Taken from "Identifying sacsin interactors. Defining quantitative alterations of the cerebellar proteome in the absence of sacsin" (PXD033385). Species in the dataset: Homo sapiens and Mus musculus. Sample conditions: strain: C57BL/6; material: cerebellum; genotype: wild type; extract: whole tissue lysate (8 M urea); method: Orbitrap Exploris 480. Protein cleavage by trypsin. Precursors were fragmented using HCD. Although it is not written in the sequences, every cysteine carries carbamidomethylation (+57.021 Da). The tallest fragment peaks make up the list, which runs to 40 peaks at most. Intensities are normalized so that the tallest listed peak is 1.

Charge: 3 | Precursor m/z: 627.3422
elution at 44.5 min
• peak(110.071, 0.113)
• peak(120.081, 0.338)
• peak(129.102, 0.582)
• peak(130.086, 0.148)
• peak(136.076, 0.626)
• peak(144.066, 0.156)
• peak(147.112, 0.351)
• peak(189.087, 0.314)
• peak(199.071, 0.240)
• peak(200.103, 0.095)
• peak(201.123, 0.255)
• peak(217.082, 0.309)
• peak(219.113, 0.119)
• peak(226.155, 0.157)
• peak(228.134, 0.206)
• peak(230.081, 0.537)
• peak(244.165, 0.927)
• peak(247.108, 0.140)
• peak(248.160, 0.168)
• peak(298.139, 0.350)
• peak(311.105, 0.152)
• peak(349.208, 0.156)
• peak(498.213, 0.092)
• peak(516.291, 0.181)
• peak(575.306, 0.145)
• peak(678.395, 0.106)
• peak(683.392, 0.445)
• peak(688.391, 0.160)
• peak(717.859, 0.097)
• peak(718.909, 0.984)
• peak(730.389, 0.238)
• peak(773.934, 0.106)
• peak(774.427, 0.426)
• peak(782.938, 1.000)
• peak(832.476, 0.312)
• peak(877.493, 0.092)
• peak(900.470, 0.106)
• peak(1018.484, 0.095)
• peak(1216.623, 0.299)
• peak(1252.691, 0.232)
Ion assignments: 147.112 y1+ +K; 248.160 y2+ +T; 349.208 y3+ +T; 575.306 y5+ +PE; 688.391 y6+ +L; 900.470 y8+ +PD; 1252.691 y11+ +PVR; 683.392 y12++ +L; 718.909 y13++ +A; 782.938 y14++ +Q; 832.476 y15++ +V; 217.082 b2+ +DT; 129.102 y1-H2O+; 130.086 y1-NH3+; 773.934 y14-H2O++; 774.427 y14-NH3++; 199.071 b2-H2O+; 298.139 b3-H2O+; 498.213 b5-NH3+; 189.087 a2+; 200.103 internal QA; 201.123 internal TV; 228.134 internal VQ; 678.395 internal PVRPDL
Likeliest peptide: DTVQALPVRPDLPETTK, 0.99
Mods: none | Chemical formula: C82H138N22O28 | Precursor error: -0.2 ppm | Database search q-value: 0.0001 | From protein: Formin-2 (Fmn2, Q9JL04) | Taxon: Mus musculus